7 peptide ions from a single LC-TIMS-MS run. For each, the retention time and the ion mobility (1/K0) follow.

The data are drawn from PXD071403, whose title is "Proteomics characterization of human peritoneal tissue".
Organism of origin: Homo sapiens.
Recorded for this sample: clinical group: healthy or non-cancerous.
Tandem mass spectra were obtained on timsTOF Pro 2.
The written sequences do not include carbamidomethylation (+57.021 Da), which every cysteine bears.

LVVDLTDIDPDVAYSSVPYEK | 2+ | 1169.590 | 35.6 min | 1.224
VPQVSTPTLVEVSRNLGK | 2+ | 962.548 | 26.1 min | 1.208
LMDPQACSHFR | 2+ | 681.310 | 13.3 min | 0.944
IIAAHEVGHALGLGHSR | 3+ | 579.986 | 42.2 min | 0.872
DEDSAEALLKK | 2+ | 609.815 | 14.2 min | 0.891
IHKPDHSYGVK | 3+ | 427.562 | 5.9 min | 0.723
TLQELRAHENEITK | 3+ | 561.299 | 10.8 min | 0.782